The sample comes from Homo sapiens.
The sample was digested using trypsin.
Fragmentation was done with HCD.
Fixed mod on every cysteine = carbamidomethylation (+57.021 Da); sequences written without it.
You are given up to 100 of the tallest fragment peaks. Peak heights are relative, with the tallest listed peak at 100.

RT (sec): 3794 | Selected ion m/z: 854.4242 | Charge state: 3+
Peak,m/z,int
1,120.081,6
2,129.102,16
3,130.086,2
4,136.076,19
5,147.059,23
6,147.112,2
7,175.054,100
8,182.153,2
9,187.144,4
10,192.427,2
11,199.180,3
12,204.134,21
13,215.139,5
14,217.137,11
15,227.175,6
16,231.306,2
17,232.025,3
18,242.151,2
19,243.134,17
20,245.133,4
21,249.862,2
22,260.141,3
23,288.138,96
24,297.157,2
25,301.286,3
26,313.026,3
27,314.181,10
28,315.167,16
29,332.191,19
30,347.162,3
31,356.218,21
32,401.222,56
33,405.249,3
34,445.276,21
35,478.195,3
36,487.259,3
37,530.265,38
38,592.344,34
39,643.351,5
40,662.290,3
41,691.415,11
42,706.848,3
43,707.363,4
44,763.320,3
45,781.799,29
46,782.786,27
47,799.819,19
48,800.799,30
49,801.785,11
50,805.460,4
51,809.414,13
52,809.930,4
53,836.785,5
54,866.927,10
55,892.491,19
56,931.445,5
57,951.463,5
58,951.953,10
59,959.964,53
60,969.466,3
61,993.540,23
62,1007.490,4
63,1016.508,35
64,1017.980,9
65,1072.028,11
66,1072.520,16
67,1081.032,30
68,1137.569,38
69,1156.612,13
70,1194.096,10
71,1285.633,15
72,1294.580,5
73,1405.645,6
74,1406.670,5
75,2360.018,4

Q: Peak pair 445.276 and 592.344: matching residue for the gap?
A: With a residue mass of 147.068, phenylalanine (F) matches the gap of 147.068.

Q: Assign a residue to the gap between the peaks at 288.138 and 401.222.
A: The peaks are 113.084 apart, matching leucine or isoleucine (L/I) with residue mass 113.084.

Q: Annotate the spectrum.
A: 147.11 = y1 +K, 204.13 = y2 +G, 332.19 = y3 +Q, 445.28 = y4 +L, 592.34 = y5 +F, 691.42 = y6 +V, 805.46 = y7 +N, 892.49 = y8 +S, 993.54 = y9 +T, 1156.61 = y10 +Y, 1285.63 = y11 +E, 707.36 = y12^2 +K, 809.41 = y14^2 +GF, 866.93 = y15^2 +D, 931.45 = y16^2 +E, 959.96 = y17^2 +G, 1016.51 = y18^2 +L, 1081.03 = y19^2 +E, 1137.57 = y20^2 +L, 1194.10 = y21^2 +I, 175.05 = b1 +[Carbamyl]-M, 288.14 = b2 +I, 401.22 = b3 +L, 530.27 = b4 +E, 643.35 = b5 +L, 1405.65 = b12, 129.10 = y1-18, 130.09 = y1-17, 314.18 = y3-18, 315.17 = y3-17, 951.46 = y17-17^2, 1007.49 = y18-18^2, 1072.03 = y19-18^2, 1072.52 = y19-17^2, 147.06 = a1, 260.14 = a2, 199.18 = internal IL-28, 215.14 = internal LE-28, 227.18 = internal IL, 242.15 = internal LQ, 243.13 = internal LE, 356.22 = internal ILE, 120.08 = imm(F), 136.08 = imm(Y)

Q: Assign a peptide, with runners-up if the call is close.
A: [Carbamyl]-MILELGEDGFKEYTSNVFLQGK (confidence 99%)